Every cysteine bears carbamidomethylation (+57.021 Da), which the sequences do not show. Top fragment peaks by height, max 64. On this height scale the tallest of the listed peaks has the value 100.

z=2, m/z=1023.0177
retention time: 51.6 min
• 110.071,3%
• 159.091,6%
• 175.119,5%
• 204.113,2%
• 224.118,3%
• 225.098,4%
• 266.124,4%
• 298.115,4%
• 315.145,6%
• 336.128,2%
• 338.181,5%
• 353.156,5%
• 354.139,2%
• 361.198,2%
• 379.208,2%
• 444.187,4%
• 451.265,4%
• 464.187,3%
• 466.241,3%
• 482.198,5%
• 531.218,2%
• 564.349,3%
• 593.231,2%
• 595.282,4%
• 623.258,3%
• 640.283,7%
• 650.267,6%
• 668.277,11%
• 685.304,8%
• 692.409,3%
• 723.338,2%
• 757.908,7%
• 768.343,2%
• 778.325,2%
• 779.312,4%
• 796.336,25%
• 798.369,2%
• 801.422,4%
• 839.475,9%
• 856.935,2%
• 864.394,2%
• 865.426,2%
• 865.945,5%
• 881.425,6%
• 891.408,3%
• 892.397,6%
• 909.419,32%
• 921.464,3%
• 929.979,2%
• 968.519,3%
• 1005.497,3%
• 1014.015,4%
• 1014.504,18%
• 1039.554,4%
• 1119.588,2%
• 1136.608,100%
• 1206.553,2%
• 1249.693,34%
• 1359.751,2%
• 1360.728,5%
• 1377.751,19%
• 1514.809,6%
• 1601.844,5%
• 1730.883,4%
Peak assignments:
* 1136.608 = y9
* 1249.693 = y10
* 909.419 = b7
* 796.336 = b6
* 1377.751 = y11
* 1014.504 = parent-17(2+)
* 668.277 = b5
* 839.475 = y6
* 757.908 = y12(2+)
* 640.283 = a5
* 315.145 = b2
* 881.425 = a7
* 650.267 = b5-18
* 159.091 = Imm-W
* 1514.809 = y12
* 892.397 = b7-17
* 1360.728 = y11-17
* 482.198 = QESH internal
* 175.119 = y1
* 865.945 = y14(2+)
* 338.181 = y2
* 353.156 = SHQ internal
* 1601.844 = y13
* 225.098 = SH internal
* 779.312 = b6-17
* 266.124 = HQ internal
* 1014.015 = parent-18(2+)
* 451.265 = y3
* 801.422 = y13(2+)
* 444.187 = b3
* 1730.883 = y14
* 298.115 = b2-17
* 1039.554 = y8
* 968.519 = y7
* 921.464 = y15-17(2+)
* 891.408 = b7-18
* 564.349 = y4
* 466.241 = SHQL internal
* 110.071 = Imm-H
* 692.409 = y5
* 778.325 = b6-18
* 1206.553 = b10
* 379.208 = HQL internal
* 768.343 = a6
* 856.935 = y14-18(2+)
* 929.979 = y15(2+)
* 336.128 = ESH-18 internal
* 531.218 = b4
* 1119.588 = y9-17
* 1359.751 = y11-18
* 354.139 = ESH internal
Best match: WQESHQLPAEFQLLYR
Probability: 99%
Other contenders: -
Modified residues: none; Chemical formula: C95H137N25O26; Monoisotopic mass: 2044.0167 Da; Error: +2.0 ppm; From protein: Alpha-N-acetylneuraminate alpha-2,8-sialyltransferase ST8SIA3 (ST8SIA3, O43173); Position in protein: 350-365; Protein's organism: Homo sapiens; Residues the ladder does not order: none

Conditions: Sample: Homo sapiens. The enzyme used for digestion was trypsin. Fragmentation was carried out by HCD.